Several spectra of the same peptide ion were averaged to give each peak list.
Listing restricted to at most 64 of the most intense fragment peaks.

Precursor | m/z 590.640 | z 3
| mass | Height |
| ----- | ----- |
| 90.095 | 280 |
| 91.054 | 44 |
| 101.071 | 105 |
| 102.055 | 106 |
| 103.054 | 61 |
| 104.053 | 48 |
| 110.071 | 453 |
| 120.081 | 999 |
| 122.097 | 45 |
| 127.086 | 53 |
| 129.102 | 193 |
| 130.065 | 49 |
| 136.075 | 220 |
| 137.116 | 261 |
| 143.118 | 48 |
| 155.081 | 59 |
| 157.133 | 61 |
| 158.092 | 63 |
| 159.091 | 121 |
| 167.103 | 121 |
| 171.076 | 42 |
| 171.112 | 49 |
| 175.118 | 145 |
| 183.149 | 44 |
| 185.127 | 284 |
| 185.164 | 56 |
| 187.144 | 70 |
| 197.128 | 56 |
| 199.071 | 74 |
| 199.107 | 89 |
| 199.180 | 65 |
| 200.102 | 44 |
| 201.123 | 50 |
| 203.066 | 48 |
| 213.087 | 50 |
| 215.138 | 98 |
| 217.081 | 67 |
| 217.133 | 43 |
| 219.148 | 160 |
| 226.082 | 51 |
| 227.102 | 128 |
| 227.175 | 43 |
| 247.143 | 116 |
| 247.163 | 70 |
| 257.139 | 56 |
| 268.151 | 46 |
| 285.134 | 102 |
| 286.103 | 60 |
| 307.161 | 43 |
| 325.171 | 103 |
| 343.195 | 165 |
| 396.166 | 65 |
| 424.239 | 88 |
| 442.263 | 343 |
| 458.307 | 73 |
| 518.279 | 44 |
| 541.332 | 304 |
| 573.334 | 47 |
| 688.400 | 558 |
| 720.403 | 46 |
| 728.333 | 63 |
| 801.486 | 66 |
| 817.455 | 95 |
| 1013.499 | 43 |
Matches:
- Q[+0.9840]K[+0.9840]QAAFSN[+0.9840]TIFVVGTR (30%)
- Q[+0.9840]K[+0.9840]Q[+0.9840]AAFSNTIFVVGTR (20%)
- QK[+0.9840]Q[+0.9840]AAFSN[+0.9840]TIFVVGTR (5%)
- anything else (45%)
Ions assigned for the leading candidate: 175.118 y1+, 167.103 y3++, 130.065 b2++, 158.092 y1-NH3+, 102.055 a1+, 101.071 imm Q, 120.081 imm F

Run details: Sampled organism(s): Escherichia coli. The peptide ions were fragmented by HCD.